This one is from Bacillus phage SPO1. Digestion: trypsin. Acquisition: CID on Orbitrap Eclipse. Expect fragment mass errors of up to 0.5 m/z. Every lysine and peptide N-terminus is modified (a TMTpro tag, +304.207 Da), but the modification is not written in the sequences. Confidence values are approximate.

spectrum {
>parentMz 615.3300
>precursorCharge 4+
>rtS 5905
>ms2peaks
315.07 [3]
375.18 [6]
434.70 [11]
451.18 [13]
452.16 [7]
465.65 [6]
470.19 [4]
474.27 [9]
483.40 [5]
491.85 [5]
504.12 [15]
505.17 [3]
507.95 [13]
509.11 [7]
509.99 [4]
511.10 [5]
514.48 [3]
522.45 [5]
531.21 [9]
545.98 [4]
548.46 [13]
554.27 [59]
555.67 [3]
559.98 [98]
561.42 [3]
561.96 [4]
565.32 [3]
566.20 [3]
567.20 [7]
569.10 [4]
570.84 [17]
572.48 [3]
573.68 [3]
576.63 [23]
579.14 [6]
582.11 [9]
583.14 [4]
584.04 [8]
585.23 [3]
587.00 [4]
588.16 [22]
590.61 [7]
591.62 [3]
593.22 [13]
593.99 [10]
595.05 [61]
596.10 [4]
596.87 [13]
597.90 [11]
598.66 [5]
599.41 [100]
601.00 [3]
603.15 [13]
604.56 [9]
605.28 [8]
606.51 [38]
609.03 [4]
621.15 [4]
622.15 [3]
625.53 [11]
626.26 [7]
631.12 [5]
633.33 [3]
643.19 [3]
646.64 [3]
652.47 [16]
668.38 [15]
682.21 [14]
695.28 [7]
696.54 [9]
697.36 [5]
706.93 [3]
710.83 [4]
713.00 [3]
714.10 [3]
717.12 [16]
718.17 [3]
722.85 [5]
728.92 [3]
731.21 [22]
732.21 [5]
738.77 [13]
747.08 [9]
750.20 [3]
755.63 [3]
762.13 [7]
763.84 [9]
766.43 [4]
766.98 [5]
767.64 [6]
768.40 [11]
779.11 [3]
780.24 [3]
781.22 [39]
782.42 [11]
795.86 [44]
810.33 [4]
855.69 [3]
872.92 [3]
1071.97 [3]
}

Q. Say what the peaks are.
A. 375.18 y3 | 434.70 y7++ | 474.27 y12+++ | 504.12 y4 | 505.17 y4 isotope | 548.46 y9++ | 559.98 y14+++ | 576.63 b12+++ | 604.56 y10++ | 652.47 b14+++ | 682.21 b9++ | 731.21 y6 | 732.21 y6 isotope | 738.77 b10++ | 781.22 b4 | 795.86 b11++

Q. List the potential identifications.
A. TLM[Oxidation]DTRPDILNHNIETVR
How sure: 95%

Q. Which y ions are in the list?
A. y3, y4, y6, y7, y9, y10, y12 and y14.

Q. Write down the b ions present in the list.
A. b4, b9, b10, b11, b12 and b14.

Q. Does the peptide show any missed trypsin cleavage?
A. There are none.